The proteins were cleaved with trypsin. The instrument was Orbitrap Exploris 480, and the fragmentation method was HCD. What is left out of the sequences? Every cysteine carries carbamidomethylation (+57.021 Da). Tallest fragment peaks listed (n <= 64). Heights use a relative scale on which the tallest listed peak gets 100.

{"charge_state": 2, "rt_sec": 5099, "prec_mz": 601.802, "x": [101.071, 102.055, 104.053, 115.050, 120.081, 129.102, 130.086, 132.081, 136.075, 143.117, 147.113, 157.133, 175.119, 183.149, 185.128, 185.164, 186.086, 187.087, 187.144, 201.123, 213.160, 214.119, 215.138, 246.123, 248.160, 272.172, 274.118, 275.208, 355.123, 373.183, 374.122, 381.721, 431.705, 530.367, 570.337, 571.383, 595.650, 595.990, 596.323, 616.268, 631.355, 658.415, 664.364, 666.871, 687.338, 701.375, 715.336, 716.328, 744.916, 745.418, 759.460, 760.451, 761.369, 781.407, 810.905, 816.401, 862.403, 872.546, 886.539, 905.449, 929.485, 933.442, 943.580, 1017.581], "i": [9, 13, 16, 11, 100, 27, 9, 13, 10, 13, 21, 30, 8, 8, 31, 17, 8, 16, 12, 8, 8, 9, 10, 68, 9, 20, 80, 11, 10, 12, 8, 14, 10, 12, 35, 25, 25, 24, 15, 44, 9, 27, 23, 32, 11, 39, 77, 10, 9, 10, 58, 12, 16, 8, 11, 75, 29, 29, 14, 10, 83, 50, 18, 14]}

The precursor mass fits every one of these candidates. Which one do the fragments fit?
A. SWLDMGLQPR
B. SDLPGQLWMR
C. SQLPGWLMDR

Option A. Matched fragment ions of the b and y series: 7 for A, 1 for B and 1 for C.

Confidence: almost certain
Labelled peaks:
175.12: y1
272.17: y2
570.34: y5
701.38: y6
816.40: y7
929.49: y8
274.12: b2
246.12: a2
101.07: imm. Q
104.05: imm. M